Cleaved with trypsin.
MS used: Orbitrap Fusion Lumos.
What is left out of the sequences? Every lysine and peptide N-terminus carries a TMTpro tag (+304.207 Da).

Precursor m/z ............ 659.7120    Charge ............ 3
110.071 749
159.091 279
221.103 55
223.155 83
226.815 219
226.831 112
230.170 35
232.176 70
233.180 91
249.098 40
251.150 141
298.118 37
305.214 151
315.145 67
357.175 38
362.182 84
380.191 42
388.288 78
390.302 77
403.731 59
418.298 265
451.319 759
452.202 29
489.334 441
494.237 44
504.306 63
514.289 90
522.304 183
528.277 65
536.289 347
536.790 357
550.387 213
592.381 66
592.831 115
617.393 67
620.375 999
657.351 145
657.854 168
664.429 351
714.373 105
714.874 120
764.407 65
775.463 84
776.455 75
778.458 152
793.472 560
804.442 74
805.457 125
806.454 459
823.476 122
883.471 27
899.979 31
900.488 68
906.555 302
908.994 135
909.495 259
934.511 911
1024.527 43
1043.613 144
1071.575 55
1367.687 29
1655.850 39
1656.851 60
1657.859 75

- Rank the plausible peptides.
  LAMWQHLENVK (99%)

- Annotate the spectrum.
  451.319 is y1 | 550.387 is y2 | 664.429 is y3 | 793.472 is y4 | 906.555 is y5 | 1043.613 is y6 | 418.298 is b1 | 489.334 is b2 | 620.375 is b3 | 806.454 is b4 | 934.511 is b5 | 1071.575 is b6 | 536.289 is b6++ | 592.831 is b7++ | 657.351 is b8++ | 714.373 is b9++ | 775.463 is y4-H2O | 390.302 is a1 | 592.381 is a3 | 778.458 is a4 | 223.155 is HL-CO internal | 251.150 is HL internal | 315.145 is WQ internal | 357.175 is LEN internal | 362.182 is HLE-H2O internal | 380.191 is HLE internal | 452.202 is WQH internal | 494.237 is HLEN internal | 110.071 is imm(H) | 159.091 is imm(W) | 305.214 is intact tag | 536.790 is b6++ isotope | 657.854 is b8++ isotope | 714.874 is b9++ isotope

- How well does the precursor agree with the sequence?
  With a calculated m/z of 659.7127, the error comes to -1.1 ppm.

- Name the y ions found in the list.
  y1, y2, y3, y4, y5 and y6.